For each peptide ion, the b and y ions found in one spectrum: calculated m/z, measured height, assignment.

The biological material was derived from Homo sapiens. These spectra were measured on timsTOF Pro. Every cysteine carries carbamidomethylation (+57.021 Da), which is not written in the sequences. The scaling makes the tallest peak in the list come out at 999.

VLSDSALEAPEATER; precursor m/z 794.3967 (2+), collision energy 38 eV
686.372 [999] = b7
702.342 [715] = y6
773.379 [495] = y7
1015.505 [625] = y9
1173.575 [674] = y11
1183.584 [479] = b12
1288.602 [528] = y12
1413.674 [252] = b14

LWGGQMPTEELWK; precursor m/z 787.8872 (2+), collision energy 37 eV
300.171 [446] = b2
333.192 [534] = y2
357.192 [200] = b3
414.214 [396] = b4
446.276 [396] = y3
542.272 [357] = b5
575.319 [569] = y4
673.313 [300] = b6
704.361 [307] = y5
770.365 [330] = b7
805.409 [254] = y6
871.413 [85] = b8
902.462 [999] = y7
1000.456 [230] = b9
1033.502 [684] = y8
1129.498 [219] = b10
1161.561 [288] = y9
1218.582 [461] = y10
1242.582 [311] = b11
1275.604 [361] = y11

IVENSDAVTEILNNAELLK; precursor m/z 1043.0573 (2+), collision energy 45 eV
213.160 [728] = b2
260.197 [420] = y2
373.281 [383] = y3
502.324 [521] = y4
658.304 [547] = b6
687.404 [64] = y6
729.341 [521] = b7
801.446 [303] = y7
828.410 [999] = b8
914.531 [436] = y8
929.457 [175] = b9
1027.615 [260] = y9
1058.500 [271] = b10
1156.657 [452] = y10
1171.584 [298] = b11
1257.705 [271] = y11
1356.773 [234] = y12
1427.810 [106] = y13

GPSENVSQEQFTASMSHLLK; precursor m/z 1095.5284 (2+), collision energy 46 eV
485.199 [604] = b5
584.267 [999] = b6
597.372 [387] = y5
728.412 [459] = y6
886.482 [637] = y8
928.401 [685] = b9
987.529 [483] = y9
1606.789 [210] = y14

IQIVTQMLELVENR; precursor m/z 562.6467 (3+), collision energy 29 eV
242.150 [689] = b2
418.204 [634] = y3
454.302 [462] = b4
517.273 [896] = y4
555.350 [779] = b5
616.819 [682] = y10(2+)
630.357 [730] = y5
683.409 [627] = b6
759.400 [999] = y6
814.449 [296] = b7
872.484 [889] = y7
1003.524 [407] = y8

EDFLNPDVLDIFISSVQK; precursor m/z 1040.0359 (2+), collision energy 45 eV
245.077 [382] = b2
392.145 [711] = b3
461.272 [369] = y4
505.229 [999] = b4
548.304 [409] = y5
619.272 [563] = b5
661.388 [315] = y6
716.325 [704] = b6
808.456 [496] = y7
921.540 [148] = y8
930.420 [228] = b8
1460.800 [275] = y13
1574.842 [288] = y14

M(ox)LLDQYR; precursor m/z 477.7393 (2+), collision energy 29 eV
338.182 [966] = y2
466.241 [446] = y3
489.238 [619] = b4
581.268 [679] = y4
694.352 [999] = y5
807.436 [253] = y6

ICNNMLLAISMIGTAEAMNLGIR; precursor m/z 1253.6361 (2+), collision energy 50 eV
345.224 [966] = y3
502.208 [549] = b4
572.352 [884] = y5
633.248 [999] = b5
703.392 [827] = y6
746.332 [246] = b6
774.429 [745] = y7
859.416 [753] = b7
903.472 [410] = y8
930.454 [917] = b8
974.509 [491] = y9
1043.538 [631] = b9
1075.556 [450] = y10
1130.570 [966] = b10
1132.578 [802] = y11
1245.662 [598] = y12
1374.694 [712] = b12
1376.703 [442] = y13
1463.734 [369] = y14
1576.819 [590] = y15
1647.856 [393] = y16

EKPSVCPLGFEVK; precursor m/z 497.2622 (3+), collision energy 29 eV
246.181 [211] = y2
290.160 [147] = y5(2+)
355.198 [125] = b3
375.224 [325] = y3
395.229 [331] = y7(2+)
442.230 [239] = b4
522.292 [356] = y4
541.298 [310] = b5
579.314 [999] = y5
616.821 [257] = y11(2+)
692.398 [556] = y6
701.329 [211] = b6
789.451 [968] = y7
949.481 [101] = y8
1048.550 [184] = y9
1135.582 [184] = y10

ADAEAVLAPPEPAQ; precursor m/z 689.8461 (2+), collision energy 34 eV
315.166 [674] = y3
557.257 [707] = b6
638.314 [954] = y6
709.352 [730] = y7
741.378 [999] = b8

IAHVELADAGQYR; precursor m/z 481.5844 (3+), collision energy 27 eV
297.653 [255] = y5(2+)
322.187 [396] = b3
338.182 [199] = y2
367.713 [179] = b7(2+)
421.256 [123] = b4
425.227 [172] = b8(2+)
466.241 [145] = y3
523.262 [999] = y4
550.298 [572] = b5
594.299 [567] = y5
629.812 [66] = y11(2+)
663.382 [654] = b6
665.331 [180] = y12(2+)
709.326 [765] = y6
734.420 [103] = b7
780.363 [221] = y7
849.446 [140] = b8
920.484 [29] = b9
977.505 [52] = b10
1022.490 [112] = y9
1121.559 [36] = y10

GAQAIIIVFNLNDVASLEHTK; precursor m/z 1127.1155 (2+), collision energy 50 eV
328.162 [806] = b4
441.246 [627] = b5
514.262 [544] = y4
554.330 [999] = b6
627.346 [675] = y5
667.414 [386] = b7
714.378 [338] = y6
766.482 [675] = b8
884.484 [448] = y8
913.551 [572] = b9
999.511 [462] = y9
1113.553 [372] = y10
1226.638 [806] = y11
1340.680 [441] = y12
1487.749 [317] = y13
1539.853 [158] = b15
1586.817 [158] = y14

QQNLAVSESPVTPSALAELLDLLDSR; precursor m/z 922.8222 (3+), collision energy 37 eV
377.178 [870] = y3
484.251 [629] = b4
490.262 [322] = y4
555.289 [717] = b5
654.357 [572] = b6
718.373 [967] = y6
756.917 [580] = y14(2+)
807.441 [653] = y15(2+)
831.457 [419] = y7
905.501 [886] = y17(2+)
944.541 [467] = y8
957.464 [782] = b9
1073.584 [709] = y9
1106.589 [999] = y21(2+)
1153.585 [645] = b11
1254.632 [596] = b12
1509.754 [653] = b15

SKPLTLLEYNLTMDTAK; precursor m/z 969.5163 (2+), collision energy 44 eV
313.187 [588] = b3
434.225 [823] = y4
527.319 [611] = b5
565.265 [881] = y5
640.403 [764] = b6
666.313 [811] = y6
753.487 [705] = b7
1056.503 [999] = y9
1185.546 [964] = y10
1298.630 [681] = y11
1411.714 [247] = y12